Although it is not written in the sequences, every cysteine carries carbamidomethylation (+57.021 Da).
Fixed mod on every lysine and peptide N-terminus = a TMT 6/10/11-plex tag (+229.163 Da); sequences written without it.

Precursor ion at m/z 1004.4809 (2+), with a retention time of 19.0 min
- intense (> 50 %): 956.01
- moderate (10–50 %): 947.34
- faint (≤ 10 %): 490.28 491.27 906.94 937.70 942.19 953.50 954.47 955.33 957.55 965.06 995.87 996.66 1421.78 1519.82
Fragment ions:
ion	m/z
y3 +GGK	490.28
y7	953.50
b5	954.47
b6-H3PO4	957.55
y3 M+1	491.27
Peptide: T(+79.97)EEERTPNHDGGK, probability 0.55; else TEEERT(+79.97)PNHDGGK, probability 0.30
The fragments leave the site open.
Protein: Neural cell adhesion molecule 1 (Ncam1, P13595)
Residues: 783-795
Precursor neutral mass: 2006.947 Da

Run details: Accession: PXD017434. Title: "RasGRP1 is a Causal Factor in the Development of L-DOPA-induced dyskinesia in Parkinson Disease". Species sampled: Mus musculus. Sample details: material: striatum; treatment: L-DOPA; extract: phosphopeptide enrichment (Fe-NTA). The protein sample was treated with trypsin for digestion. Fragmentation was carried out by CID, with Orbitrap Fusion as the instrument. Fragments were measured at unit resolution, so match them within 0.5 m/z.